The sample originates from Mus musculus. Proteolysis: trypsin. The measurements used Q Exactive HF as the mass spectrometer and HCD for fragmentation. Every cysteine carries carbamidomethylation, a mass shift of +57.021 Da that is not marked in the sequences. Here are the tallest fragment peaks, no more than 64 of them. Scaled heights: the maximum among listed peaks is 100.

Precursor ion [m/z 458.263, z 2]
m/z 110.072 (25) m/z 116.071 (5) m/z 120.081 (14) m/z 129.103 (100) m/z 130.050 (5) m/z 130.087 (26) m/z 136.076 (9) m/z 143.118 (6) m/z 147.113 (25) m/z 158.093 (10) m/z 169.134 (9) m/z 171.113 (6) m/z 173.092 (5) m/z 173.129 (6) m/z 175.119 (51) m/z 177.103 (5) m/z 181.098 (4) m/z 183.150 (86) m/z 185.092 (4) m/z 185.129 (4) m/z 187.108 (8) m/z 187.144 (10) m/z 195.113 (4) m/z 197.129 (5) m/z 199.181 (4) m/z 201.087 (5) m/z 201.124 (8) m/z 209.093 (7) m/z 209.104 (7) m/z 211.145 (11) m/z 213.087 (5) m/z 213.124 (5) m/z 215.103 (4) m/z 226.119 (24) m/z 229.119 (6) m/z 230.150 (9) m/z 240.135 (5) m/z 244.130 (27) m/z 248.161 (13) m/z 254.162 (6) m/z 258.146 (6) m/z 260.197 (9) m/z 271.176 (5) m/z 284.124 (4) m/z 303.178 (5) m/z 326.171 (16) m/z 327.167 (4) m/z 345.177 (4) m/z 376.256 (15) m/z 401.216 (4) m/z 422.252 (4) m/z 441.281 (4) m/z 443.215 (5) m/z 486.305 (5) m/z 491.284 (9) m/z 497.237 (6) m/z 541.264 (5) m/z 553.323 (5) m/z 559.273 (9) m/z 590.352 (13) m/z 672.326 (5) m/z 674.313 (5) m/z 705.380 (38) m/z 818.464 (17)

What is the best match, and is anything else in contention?
PIDVDKTK
Reliability: secure, 99%

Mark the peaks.
* 129.103 = y1-H2O
* 130.087 = y1-NH3
* 147.113 = y1
* 183.150 = a2
* 211.145 = b2
* 230.150 = y2-H2O
* 248.161 = y2
* 326.171 = b3
* 327.167 = int(DKT-H2O)
* 345.177 = int(DKT)
* 376.256 = y3
* 443.215 = int(IDVD)
* 491.284 = y4
* 590.352 = y5
* 705.380 = y6
* 818.464 = y7

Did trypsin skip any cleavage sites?
The sequence shows 1: after K6.

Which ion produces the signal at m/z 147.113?
m/z 147.113 corresponds to y1, i.e. the last residue (K), charge 1+.